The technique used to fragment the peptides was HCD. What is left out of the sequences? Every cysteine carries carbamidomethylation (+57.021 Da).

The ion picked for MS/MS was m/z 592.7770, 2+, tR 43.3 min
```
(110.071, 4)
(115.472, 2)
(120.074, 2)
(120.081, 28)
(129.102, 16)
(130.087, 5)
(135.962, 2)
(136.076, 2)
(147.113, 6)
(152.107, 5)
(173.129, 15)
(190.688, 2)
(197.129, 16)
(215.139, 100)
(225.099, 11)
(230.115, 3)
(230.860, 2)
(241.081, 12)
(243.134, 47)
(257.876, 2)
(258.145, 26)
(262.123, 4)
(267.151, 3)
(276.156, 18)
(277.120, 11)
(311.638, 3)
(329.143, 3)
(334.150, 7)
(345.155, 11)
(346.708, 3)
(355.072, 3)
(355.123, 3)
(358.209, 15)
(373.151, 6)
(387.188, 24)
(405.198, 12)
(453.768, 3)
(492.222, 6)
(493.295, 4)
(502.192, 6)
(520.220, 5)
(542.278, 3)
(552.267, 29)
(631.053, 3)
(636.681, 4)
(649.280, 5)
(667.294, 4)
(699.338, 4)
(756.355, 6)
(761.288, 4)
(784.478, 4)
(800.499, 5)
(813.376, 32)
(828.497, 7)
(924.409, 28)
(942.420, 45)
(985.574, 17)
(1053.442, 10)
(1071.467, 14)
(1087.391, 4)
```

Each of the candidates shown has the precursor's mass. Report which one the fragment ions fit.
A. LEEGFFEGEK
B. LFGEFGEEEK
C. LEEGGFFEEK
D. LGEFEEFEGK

(C)
The number of matched b and y ions is 7 for A, 5 for B, 10 for C and 2 for D.

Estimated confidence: firm
Peak labels:
120.081,imm. F
129.102,y1-H2O
130.087,y1-NH3
147.113,y1
215.139,a2
243.134,b2
258.145,y2-H2O
276.156,y2
277.120,int(FE)
387.188,y3-H2O
405.198,y3
552.267,y4
699.338,y5
756.355,y6
813.376,y7
924.409,y8-H2O
942.420,y8
1053.442,y9-H2O
1071.467,y9